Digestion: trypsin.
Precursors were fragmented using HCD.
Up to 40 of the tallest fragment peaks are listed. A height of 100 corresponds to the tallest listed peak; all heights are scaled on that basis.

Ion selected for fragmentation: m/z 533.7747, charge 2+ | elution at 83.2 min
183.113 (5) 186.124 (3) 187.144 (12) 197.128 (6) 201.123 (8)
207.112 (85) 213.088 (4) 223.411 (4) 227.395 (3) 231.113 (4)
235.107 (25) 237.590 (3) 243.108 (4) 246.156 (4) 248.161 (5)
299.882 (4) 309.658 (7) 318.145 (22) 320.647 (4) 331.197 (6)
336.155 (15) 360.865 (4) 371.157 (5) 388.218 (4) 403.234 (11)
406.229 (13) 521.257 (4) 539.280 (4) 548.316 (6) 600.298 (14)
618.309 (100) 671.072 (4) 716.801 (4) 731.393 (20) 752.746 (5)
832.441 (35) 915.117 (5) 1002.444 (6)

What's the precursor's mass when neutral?
Neutral mass = 2 × (m/z − 1.00728) = 1065.535 Da.

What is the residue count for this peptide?
It contains 10 residues.

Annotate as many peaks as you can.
{"248.161": "y2+ +TK", "406.229": "y4+ +GT", "521.257": "y5+ +D", "618.309": "y6+ +P", "309.658": "y6++", "731.393": "y7+ +L", "832.441": "y8+ +T", "235.107": "b2+ +SF", "336.155": "b3+ +T", "331.197": "y3-H2O+", "388.218": "y4-H2O+", "600.298": "y6-H2O+", "318.145": "b3-H2O+", "207.112": "a2+", "213.088": "int. PD", "371.157": "int. PDGT"}

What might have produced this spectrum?
#1 SFTLPDGTTK: 0.99

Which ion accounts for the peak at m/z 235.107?
What appears at m/z 235.107 is b2+, namely the first 2 residues (SF), charge 1+.

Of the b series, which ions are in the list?
b2 and b3.

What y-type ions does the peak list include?
y2, y4, y5, y6, y7 and y8.

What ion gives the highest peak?
m/z 618.309, ion y6+, the last 6 residues (PDGTTK), charge 1+.